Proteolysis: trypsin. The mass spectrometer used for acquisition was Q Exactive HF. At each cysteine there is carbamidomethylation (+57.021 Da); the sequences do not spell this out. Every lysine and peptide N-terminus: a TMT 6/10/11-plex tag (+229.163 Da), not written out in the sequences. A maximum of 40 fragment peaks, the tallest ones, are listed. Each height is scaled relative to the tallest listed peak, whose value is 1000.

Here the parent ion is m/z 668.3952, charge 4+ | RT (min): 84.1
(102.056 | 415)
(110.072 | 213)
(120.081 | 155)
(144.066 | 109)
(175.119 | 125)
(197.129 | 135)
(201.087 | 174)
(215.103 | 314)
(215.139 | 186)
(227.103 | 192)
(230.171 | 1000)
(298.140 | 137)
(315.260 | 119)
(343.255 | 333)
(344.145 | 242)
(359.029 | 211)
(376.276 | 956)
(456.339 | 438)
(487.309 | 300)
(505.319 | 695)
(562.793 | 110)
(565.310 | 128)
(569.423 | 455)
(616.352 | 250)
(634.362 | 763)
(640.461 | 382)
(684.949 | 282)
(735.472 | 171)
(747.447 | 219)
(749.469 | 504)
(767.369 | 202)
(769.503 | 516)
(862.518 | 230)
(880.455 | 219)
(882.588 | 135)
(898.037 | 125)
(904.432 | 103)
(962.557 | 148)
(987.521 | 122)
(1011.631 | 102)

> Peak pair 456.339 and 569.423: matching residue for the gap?
Observed difference: 113.084. Matching residue: leucine or isoleucine (L/I). Residue mass: 113.084.

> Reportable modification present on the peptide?
No modifications to list.

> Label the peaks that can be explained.
- 376.276: y1
- 505.319: y2
- 634.362: y3
- 747.447: y4
- 343.255: b1
- 456.339: b2
- 569.423: b3
- 640.461: b4
- 769.503: b5
- 882.588: b6
- 1011.631: b7
- 684.949: b8^2+
- 749.469: b9^2+
- 862.518: b11^2+
- 898.037: b12^2+
- 962.557: b13^2+
- 487.309: y2-H2O
- 616.352: y3-H2O
- 315.260: a1
- 201.087: int AE
- 227.103: int EP
- 298.140: int PEA
- 102.056: E immonium
- 230.171: cleaved tag

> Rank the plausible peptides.
LLLAELEKEPEAEIEEK (0.99)

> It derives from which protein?
Inositol hexakisphosphate and diphosphoinositol-pentakisphosphate kinase 1 (Ppip5k1, A2ARP1), residues 450 to 466.